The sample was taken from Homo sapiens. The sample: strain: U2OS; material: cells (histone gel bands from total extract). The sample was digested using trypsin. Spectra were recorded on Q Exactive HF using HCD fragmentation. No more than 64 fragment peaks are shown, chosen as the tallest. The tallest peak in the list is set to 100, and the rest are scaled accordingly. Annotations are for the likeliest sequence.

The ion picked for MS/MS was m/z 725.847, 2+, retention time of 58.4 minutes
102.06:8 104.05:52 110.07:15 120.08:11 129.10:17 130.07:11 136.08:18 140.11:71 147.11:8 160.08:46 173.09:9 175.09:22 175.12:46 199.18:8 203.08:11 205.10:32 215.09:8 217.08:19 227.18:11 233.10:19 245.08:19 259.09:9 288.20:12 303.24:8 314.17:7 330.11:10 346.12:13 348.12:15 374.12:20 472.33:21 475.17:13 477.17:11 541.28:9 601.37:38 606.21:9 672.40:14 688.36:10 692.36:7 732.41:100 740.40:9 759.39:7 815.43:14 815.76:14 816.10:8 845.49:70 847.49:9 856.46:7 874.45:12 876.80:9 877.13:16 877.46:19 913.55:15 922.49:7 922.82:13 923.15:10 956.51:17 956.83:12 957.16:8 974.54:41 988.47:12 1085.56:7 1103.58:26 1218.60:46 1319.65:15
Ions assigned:
m/z 102.06: E immonium
m/z 104.05: M immonium
m/z 175.12: y1
m/z 205.10: a2
m/z 215.09: b2-H2O
m/z 217.08: int(TD)
m/z 233.10: b2
m/z 245.08: int(DE)
m/z 259.09: int(EE)
m/z 288.20: y2
m/z 314.17: int(EK[Propionyl])
m/z 330.11: b3-H2O
m/z 346.12: int(TDE)
m/z 348.12: b3
m/z 374.12: int(DEE)
m/z 472.33: y3
m/z 475.17: int(TDEE)
m/z 477.17: b4
m/z 601.37: y4
m/z 606.21: b5
m/z 732.41: y5
m/z 845.49: y6
m/z 974.54: y7
m/z 1085.56: y8-H2O
m/z 1103.58: y8
m/z 1218.60: y9
m/z 1319.65: y10
Rank 1: MTDEEIMEK[Propionyl]LR (confidence 90%)
Modified residues: propionylation on K9
Elemental formula: C60H103N15O22S2
Monoisotopic mass: 1449.6844 Da
Explained intensity: 57%
Bond coverage: 10 of 10
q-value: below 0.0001
Observed mass: 1449.679 Da
Order not shown by the fragments: none